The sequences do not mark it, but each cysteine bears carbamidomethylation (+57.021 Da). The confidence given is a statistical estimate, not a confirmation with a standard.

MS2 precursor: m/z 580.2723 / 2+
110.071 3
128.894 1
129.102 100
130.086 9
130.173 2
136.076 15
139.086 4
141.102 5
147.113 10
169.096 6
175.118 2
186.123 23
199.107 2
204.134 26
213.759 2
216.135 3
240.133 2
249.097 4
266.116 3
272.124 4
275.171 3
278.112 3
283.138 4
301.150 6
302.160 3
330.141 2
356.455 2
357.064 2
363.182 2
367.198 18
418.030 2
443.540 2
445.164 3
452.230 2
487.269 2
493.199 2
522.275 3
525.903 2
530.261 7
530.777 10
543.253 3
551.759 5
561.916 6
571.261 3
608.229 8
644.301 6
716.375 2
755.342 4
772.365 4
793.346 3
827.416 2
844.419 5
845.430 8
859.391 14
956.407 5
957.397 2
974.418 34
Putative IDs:
- GKDSQNYYGK (confident)
PTMs: none
Elemental formula: C50H74N14O18
Calculated mass: 1158.5306 Da
Error: -0.4 ppm
Bond coverage: 9 of 9
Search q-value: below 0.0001
Source protein: Choline transporter-like protein 2 (Slc44a2, Q8BY89)
Location: 2-11
Precursor neutral mass: 1158.530 Da
Marked peaks: {"y1-H2O": 129.102, "y8": 974.418, "y2": 204.134, "b2": 186.123, "y3": 367.198, "imm(Y)": 136.076, "y7": 859.391, "y1": 147.113, "y1-NH3": 130.086, "y4": 530.261, "y5": 644.301, "b2-NH3": 169.096, "b3": 301.150, "y9 2+": 551.759, "b8": 956.407, "b3-H2O": 283.138, "y6-NH3": 755.342, "y6": 772.365, "b7": 793.346, "int. DSQN": 445.164, "int. NY": 278.112, "parent-H2O 2+": 571.261, "y9-NH3 2+": 543.253, "int. SQN": 330.141, "y8-NH3": 957.397}

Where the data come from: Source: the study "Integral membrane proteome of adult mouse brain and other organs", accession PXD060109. The sample originates from Mus musculus. Protease used: trypsin.